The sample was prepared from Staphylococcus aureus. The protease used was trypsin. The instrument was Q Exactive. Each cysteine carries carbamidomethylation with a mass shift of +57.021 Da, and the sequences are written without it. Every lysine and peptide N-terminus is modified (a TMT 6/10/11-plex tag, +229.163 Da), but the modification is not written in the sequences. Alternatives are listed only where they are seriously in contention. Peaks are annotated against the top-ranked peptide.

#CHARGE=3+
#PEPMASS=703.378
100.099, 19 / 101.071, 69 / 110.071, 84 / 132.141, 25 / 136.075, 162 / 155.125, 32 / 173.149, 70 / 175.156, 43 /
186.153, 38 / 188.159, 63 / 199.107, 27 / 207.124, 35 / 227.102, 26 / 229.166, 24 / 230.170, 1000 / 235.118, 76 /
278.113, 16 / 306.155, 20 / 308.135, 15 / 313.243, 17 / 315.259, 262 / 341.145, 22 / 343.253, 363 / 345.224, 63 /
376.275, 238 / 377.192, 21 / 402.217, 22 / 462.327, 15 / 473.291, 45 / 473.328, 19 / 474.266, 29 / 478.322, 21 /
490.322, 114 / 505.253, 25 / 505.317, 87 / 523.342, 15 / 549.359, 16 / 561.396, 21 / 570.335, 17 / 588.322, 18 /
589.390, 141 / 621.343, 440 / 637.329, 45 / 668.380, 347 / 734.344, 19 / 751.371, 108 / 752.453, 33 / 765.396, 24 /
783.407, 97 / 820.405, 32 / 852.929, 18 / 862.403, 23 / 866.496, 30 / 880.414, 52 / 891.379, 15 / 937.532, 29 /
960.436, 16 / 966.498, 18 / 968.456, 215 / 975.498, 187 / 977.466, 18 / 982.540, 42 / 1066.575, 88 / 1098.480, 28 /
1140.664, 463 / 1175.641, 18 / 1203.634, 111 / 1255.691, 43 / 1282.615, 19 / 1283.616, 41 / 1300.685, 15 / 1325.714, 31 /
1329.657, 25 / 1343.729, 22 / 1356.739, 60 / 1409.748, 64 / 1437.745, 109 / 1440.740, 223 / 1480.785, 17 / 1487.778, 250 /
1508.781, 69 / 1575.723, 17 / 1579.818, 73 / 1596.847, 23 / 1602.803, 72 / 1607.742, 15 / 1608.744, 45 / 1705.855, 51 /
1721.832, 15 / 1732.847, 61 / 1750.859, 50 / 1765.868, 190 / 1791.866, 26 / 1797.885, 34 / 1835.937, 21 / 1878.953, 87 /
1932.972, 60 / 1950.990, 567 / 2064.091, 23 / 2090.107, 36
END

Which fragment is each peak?
230.17 -> whole tag; 1140.66 -> y5; 621.34 -> b3; 343.25 -> b1; 668.38 -> y3; 315.26 -> a1; 1487.78 -> y8; 376.28 -> y1; 1440.74 -> b8; 968.46 -> b6; 1765.87 -> y10; 136.08 -> immonium Y; 783.41 -> y4; 505.32 -> y2; 1602.80 -> y9; 1732.85 -> b10; 1356.74 -> y7; 473.29 -> internal-DK; 1255.69 -> y6; 1325.71 -> b7; 765.40 -> y4-H2O; 478.32 -> a2

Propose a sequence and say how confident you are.
1) IYDMTDKDYEK, probability 99%